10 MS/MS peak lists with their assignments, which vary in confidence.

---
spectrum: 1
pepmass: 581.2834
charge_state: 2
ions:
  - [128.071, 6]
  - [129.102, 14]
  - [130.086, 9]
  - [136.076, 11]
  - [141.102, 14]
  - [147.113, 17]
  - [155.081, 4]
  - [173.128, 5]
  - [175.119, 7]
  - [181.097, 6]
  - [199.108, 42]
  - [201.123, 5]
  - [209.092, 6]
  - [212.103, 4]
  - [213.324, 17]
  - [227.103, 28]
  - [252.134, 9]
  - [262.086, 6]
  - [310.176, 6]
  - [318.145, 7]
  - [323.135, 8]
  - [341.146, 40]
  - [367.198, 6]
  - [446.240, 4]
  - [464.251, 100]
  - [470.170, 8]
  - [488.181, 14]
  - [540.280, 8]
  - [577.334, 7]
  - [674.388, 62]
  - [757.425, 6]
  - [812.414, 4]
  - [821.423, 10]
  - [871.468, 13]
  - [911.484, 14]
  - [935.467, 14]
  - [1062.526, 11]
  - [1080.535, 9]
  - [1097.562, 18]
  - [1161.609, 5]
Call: [Delta:H(2)C(2)]-EANM[Oxidation]PLPGYK (confidence 0.85)
Peaks accounted for: 464.251 -> y4; 674.388 -> y6; 199.108 -> a2; 341.146 -> b3; 227.103 -> b2; 147.113 -> y1; 129.102 -> y1-H2O; 488.181 -> b4; 935.467 -> y8; 871.468 -> y8-CH4SO; 136.076 -> imm(Y); 821.423 -> y7; 130.086 -> y1-NH3; 323.135 -> b3-H2O; 470.170 -> b4-H2O; 577.334 -> y5; 318.145 -> int. PGY; 128.071 -> a1; 310.176 -> y2; 757.425 -> y7-CH4SO; 262.086 -> int. NM[Oxidation]; 209.092 -> b2-H2O; 367.198 -> y3; 155.081 -> int. PG; 446.240 -> y4-H2O

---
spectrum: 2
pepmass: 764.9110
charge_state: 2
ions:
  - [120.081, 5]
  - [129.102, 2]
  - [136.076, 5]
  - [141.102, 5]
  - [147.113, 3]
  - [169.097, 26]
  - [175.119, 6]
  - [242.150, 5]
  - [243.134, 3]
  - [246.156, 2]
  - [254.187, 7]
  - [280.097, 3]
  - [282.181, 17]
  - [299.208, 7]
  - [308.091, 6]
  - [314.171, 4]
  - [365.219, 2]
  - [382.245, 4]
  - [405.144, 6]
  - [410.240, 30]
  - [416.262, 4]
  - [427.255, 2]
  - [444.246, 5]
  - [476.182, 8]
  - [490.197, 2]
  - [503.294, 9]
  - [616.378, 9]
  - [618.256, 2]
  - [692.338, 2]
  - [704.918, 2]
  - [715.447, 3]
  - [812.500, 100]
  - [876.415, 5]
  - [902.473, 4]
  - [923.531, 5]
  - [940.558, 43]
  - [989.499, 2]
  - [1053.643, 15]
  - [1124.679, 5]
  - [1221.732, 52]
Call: C[Trioxidation]GVPAIQPVLSGLAR (confidence 0.85)
Peaks accounted for: 812.500 -> y8; 1221.732 -> y12; 940.558 -> y9; 410.240 -> int. PAIQ; 169.097 -> int. PA; 282.181 -> int. PAI; 1053.643 -> y10; 503.294 -> y5; 616.378 -> y6; 476.182 -> b5; 405.144 -> b4; 175.119 -> y1; 308.091 -> b3; 141.102 -> int. PA-CO; 923.531 -> y9-NH3; 242.150 -> int. IQ; 1124.679 -> y11; 416.262 -> y4; 280.097 -> a3; 715.447 -> y7; 246.156 -> y2

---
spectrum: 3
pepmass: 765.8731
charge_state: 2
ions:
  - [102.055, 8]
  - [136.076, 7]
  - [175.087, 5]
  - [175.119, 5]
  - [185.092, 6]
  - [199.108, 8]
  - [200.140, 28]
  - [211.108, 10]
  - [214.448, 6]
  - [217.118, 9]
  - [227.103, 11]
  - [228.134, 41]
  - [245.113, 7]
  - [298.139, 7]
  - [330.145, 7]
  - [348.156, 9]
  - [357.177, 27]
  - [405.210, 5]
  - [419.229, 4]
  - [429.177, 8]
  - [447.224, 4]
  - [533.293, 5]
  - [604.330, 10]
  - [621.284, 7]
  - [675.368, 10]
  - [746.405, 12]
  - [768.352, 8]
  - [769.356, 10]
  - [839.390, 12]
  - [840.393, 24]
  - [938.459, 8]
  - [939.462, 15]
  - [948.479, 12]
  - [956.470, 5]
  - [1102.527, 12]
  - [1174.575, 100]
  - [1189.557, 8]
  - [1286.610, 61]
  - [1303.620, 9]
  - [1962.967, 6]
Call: NLEPEW[Oxidation]AAAASEVK (confidence 0.75)
Peaks accounted for: 1174.575 -> y11; 228.134 -> b2; 200.140 -> a2; 357.177 -> b3; 746.405 -> y8; 948.479 -> y9; 227.103 -> int. EP; 211.108 -> b2-NH3; 675.368 -> y7; 604.330 -> y6; 1303.620 -> y12; 102.055 -> imm(E); 199.108 -> int. EP-CO; 429.177 -> int. PEW[Oxidation]; 533.293 -> y5

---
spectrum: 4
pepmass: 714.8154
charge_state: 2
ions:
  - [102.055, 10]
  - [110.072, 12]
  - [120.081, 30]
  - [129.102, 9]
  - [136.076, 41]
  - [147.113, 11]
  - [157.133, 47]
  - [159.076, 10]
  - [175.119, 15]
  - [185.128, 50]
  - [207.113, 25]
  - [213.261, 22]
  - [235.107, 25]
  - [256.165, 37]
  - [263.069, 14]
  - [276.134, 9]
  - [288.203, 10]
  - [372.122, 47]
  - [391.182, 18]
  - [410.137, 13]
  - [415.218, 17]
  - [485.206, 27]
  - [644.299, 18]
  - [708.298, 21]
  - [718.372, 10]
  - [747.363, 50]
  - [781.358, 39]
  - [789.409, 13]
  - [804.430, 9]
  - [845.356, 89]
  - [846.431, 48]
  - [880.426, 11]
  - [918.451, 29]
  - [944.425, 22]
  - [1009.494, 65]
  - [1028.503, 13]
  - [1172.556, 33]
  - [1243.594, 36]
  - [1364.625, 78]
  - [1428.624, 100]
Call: C[Pyro-carbamidomethyl]VELVHEEM[Oxidation]QR (confidence 0.70)
Peaks accounted for: 1428.624 -> precursor; 845.356 -> y6; 372.122 -> b3; 781.358 -> y6-CH4SO; 485.206 -> b4; 944.425 -> y7; 708.298 -> y5; 644.299 -> y5-CH4SO; 175.119 -> y1; 110.072 -> imm(H); 880.426 -> y7-CH4SO; 102.055 -> imm(E)

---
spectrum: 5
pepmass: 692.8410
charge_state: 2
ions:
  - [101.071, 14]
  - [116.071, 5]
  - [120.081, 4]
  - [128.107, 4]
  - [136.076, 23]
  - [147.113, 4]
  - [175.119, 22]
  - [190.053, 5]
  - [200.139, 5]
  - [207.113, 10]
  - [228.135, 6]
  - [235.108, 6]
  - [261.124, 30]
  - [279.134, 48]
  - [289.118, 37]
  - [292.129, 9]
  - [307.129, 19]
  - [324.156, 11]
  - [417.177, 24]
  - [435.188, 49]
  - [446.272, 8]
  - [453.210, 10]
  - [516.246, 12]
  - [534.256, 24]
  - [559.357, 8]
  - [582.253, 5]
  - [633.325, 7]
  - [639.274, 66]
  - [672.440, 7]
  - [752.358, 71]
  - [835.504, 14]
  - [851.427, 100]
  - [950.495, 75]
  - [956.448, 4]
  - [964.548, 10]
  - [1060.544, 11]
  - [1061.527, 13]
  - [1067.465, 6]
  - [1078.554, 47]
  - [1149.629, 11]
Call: [Acetyl]-TYQVVLGEYDR (confidence 0.75)
Peaks accounted for: 851.427 -> y7; 950.495 -> y8; 752.358 -> y6; 639.274 -> y5; 435.188 -> b3; 279.134 -> a2; 1078.554 -> y9; 289.118 -> b2-H2O; 417.177 -> b3-H2O; 534.256 -> b4; 136.076 -> imm(Y); 175.119 -> y1; 307.129 -> b2; 101.071 -> imm(Q); 1061.527 -> y9-NH3; 516.246 -> b4-H2O; 1060.544 -> y9-H2O; 453.210 -> y3; 292.129 -> int. YQ; 633.325 -> b5; 228.135 -> int. QV; 116.071 -> a1; 200.139 -> int. QV-CO; 582.253 -> y4

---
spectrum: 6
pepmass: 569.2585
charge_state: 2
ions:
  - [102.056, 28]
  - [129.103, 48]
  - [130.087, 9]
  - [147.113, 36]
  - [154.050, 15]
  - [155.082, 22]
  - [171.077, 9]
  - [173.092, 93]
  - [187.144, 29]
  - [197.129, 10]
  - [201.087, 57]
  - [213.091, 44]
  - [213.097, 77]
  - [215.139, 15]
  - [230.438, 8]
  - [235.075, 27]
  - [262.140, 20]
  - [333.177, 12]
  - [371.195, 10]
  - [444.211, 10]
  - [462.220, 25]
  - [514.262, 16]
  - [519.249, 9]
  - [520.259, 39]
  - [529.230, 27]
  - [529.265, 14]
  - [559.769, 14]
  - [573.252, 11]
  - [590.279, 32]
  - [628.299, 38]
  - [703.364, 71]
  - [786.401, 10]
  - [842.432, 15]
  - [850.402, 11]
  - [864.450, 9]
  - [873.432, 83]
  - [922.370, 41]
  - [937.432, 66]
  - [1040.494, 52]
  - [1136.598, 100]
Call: AESM[Oxidation]LQQ[Deamidated]ADK (confidence 0.98)
Peaks accounted for: 173.092 -> a2; 873.432 -> y8-CH4SO; 703.364 -> y6; 937.432 -> y8; 201.087 -> b2; 129.103 -> y1-H2O; 147.113 -> y1; 590.279 -> y5; 102.056 -> imm(E); 462.220 -> y4; 262.140 -> y2; 333.177 -> y3; 573.252 -> y5-NH3; 850.402 -> y7; 786.401 -> y7-CH4SO; 371.195 -> int. LQQ[Deamidated]; 444.211 -> y4-H2O; 130.087 -> y1-NH3

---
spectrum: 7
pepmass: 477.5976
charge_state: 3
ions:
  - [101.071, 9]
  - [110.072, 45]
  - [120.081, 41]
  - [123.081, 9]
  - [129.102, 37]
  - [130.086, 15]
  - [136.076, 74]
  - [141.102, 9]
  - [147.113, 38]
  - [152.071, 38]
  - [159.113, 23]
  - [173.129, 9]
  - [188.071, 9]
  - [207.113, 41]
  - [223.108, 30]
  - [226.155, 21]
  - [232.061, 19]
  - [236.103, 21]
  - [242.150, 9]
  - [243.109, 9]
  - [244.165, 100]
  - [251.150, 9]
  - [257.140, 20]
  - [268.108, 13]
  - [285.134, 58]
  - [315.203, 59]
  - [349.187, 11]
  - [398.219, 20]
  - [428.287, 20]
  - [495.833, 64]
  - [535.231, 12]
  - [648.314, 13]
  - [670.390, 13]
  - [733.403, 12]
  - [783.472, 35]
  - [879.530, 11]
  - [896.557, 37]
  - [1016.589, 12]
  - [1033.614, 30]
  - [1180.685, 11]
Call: no confident match

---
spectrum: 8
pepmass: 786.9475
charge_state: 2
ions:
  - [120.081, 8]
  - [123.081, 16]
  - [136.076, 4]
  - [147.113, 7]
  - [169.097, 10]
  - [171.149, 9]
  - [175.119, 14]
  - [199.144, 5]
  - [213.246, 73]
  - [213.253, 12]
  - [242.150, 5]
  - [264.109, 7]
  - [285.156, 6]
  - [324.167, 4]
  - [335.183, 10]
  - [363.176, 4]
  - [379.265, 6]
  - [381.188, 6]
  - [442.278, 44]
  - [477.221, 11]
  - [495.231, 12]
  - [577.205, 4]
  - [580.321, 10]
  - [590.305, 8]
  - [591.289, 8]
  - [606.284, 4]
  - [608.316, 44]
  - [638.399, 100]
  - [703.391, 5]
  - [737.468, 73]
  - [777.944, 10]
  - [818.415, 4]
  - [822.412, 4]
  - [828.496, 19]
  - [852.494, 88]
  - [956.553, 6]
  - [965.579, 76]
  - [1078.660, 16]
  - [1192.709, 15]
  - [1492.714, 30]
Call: GH[Oxidation]AVNLLDVPVPVAR (confidence 0.70)
Peaks accounted for: 638.399 -> y6; 852.494 -> y8; 965.579 -> y9; 737.468 -> y7; 442.278 -> y4; 608.316 -> b6; 1078.660 -> y10; 1192.709 -> y11; 175.119 -> y1; 495.231 -> b5; 477.221 -> b5-H2O; 580.321 -> a6; 777.944 -> precursor-H2O^2; 591.289 -> b6-NH3; 590.305 -> b6-H2O; 264.109 -> b3-H2O; 285.156 -> int. AVN; 381.188 -> b4; 703.391 -> b7-H2O; 324.167 -> int. H[Oxidation]AV; 818.415 -> b8-H2O; 363.176 -> b4-H2O

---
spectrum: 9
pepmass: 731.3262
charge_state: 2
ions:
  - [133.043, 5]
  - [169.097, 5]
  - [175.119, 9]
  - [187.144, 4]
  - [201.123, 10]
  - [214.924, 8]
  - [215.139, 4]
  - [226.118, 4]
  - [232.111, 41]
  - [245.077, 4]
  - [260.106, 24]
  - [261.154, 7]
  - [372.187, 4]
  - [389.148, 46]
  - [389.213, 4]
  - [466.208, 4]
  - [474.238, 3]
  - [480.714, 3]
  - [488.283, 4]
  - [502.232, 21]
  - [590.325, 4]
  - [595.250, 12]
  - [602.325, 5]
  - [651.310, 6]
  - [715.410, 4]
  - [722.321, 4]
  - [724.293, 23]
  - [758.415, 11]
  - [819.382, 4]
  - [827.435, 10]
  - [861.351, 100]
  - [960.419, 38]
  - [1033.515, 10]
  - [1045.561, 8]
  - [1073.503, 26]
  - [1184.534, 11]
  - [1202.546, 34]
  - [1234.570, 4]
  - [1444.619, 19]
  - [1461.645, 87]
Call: C[Carbamidomethyl]VELVHEEM[Dioxidation]QR (confidence 0.90)
Peaks accounted for: 861.351 -> y6; 1461.645 -> precursor; 389.148 -> b3; 232.111 -> a2; 960.419 -> y7; 1202.546 -> y9; 1073.503 -> y8; 260.106 -> b2; 724.293 -> y5; 502.232 -> b4; 595.250 -> y4; 1184.534 -> y9-H2O; 175.119 -> y1; 651.310 -> y10^2; 133.043 -> a1; 722.321 -> precursor-H2O^2; 466.208 -> y3; 480.714 -> y7^2; 474.238 -> a4

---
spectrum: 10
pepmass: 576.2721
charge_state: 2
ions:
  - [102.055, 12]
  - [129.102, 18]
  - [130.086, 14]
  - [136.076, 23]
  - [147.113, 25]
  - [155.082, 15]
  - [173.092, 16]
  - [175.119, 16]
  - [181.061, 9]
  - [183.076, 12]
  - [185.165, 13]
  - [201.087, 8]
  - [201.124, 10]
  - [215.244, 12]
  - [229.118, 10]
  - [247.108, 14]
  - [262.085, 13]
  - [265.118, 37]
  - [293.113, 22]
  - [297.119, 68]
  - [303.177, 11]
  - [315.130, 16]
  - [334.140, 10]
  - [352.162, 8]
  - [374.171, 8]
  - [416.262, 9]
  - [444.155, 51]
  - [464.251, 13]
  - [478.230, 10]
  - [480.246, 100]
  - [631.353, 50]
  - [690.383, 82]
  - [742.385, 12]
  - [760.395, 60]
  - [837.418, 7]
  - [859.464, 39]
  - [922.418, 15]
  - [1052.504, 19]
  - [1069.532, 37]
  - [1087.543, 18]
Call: EANM[Oxidation]PLP[Oxidation]GYK (confidence 0.70)
Peaks accounted for: 480.246 -> y4; 690.383 -> y6; 297.119 -> b3-H2O; 444.155 -> b4-H2O; 147.113 -> y1; 136.076 -> imm(Y); 129.102 -> y1-H2O; 173.092 -> a2; 315.130 -> b3; 130.086 -> y1-NH3; 262.085 -> int. NM[Oxidation]; 183.076 -> b2-H2O; 102.055 -> a1; 334.140 -> int. P[Oxidation]GY; 201.087 -> b2; 837.418 -> y7

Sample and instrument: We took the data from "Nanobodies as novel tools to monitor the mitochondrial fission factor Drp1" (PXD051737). The specimen is from Homo sapiens. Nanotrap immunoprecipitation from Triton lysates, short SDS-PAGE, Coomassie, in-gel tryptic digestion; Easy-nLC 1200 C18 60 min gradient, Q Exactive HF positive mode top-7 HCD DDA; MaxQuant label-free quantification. Enzyme used for proteolysis: trypsin. The experiment used Q Exactive HF as its mass spectrometer. Multiply charged fragments may be listed at their singly charged m/z, since the data were charge-deconvoluted.